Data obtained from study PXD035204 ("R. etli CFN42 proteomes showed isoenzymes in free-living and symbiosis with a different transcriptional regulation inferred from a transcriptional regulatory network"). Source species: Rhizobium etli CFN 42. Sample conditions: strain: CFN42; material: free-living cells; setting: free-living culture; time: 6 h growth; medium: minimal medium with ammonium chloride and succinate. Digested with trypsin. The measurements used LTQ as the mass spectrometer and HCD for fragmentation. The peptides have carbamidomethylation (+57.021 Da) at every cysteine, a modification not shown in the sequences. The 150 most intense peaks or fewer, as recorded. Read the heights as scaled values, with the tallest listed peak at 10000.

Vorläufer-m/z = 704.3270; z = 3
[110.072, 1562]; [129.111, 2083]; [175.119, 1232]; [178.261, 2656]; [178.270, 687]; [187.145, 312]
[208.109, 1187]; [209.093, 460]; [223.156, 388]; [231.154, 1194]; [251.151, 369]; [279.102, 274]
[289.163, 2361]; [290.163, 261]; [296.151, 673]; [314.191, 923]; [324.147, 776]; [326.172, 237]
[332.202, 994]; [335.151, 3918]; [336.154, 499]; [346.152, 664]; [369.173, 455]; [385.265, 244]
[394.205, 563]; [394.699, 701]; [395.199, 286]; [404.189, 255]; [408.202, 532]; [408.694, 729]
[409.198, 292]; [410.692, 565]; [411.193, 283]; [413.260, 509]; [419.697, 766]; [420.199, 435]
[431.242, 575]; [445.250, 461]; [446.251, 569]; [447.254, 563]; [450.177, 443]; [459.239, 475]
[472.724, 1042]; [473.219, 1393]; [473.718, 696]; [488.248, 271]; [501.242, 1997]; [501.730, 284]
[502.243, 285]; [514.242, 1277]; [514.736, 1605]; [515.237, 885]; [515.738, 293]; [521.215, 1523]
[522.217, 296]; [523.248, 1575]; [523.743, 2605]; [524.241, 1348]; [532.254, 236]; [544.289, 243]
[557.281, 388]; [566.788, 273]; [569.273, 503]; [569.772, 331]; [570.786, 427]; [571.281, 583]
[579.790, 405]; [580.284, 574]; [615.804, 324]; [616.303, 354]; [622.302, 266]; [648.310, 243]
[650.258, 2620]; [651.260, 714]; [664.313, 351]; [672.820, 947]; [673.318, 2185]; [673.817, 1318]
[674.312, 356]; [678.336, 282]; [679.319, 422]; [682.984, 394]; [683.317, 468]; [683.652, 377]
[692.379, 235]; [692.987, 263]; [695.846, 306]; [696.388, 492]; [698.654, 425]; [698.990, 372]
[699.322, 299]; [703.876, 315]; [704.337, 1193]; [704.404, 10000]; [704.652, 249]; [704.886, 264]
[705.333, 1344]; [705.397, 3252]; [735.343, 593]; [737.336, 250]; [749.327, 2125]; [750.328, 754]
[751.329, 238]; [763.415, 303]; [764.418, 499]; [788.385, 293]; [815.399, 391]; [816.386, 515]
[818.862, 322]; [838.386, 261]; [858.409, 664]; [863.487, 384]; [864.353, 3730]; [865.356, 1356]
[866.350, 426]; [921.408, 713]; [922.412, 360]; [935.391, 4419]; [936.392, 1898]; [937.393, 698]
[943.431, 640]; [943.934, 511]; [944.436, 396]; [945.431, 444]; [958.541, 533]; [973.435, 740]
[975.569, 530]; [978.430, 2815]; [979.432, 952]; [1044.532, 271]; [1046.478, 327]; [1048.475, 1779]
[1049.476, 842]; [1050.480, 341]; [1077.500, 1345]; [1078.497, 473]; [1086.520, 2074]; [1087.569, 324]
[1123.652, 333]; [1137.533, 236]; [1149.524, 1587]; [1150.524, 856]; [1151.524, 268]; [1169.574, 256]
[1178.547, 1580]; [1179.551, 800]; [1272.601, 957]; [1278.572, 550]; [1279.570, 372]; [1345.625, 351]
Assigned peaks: y1 at 175.119 | y2 at 335.151 | y3 at 450.177 | y4 at 521.215 | y5 at 650.258 | y6 at 749.327 | y7 at 864.353 | y8 at 935.391 | y9 at 1048.475 | y10 at 1149.524 | y11 at 1278.572 | y16++ at 943.431 | b9++ at 532.254 | b2-H2O at 208.109 | b2-NH3 at 209.093 | b3-NH3 at 346.152 | b4-NH3 at 459.239 | b5-NH3 at 622.302 | b6-H2O at 678.336 | b6-NH3 at 679.319 | b7-H2O at 815.399 | b7-NH3 at 816.386 | b7-H2O++ at 408.202 | b7-NH3++ at 408.694 | b8-NH3 at 945.431 | b8-H2O++ at 472.724 | b8-NH3++ at 473.219 | b9-NH3 at 1046.478 | b9-H2O++ at 523.248 | b9-NH3++ at 523.743 | b10-H2O++ at 579.790 | b10-NH3++ at 580.284 | b11-NH3++ at 615.804 | b12-NH3 at 1345.625 | b12-H2O++ at 672.820 | b12-NH3++ at 673.318 | p-NH3+++ at 698.654 | internal-HI-CO at 223.156 | internal-HI at 251.151 | immonium H at 110.072 | y2 isotope at 336.154 | b7-NH3++ isotope at 409.198 | b8-NH3++ isotope at 473.718 | y4 isotope at 522.217 | b9-NH3++ isotope at 524.241 | b11-NH3++ isotope at 616.303 | y5 isotope at 651.260 | b12-NH3++ isotope at 673.817 | p-NH3+++ isotope at 698.990 | p-NH3+++ 2nd isotope at 699.322 | y6 isotope at 750.328 | y6 2nd isotope at 751.329 | y7 isotope at 865.356 | y8 isotope at 936.392 | y8 2nd isotope at 937.393 | y16++ isotope at 943.934 | y16++ 2nd isotope at 944.436 | y9 isotope at 1049.476 | y9 2nd isotope at 1050.480 | y10 isotope at 1150.524 | y10 2nd isotope at 1151.524 | y11 isotope at 1279.570
Rank 1: QPHIYGHETLADVEADCR
Chance of being right: 0.99
Chemical formula: C89H135N27O31S
Precursor error: +2.5 ppm
Explained intensity: 46%
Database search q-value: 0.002
Source protein: 3-dehydroquinate dehydratase (aroQ, Q2K7W7)
Location: 19-36
Taxon: Rhizobium etli
Precursor neutral mass: 2109.959 Da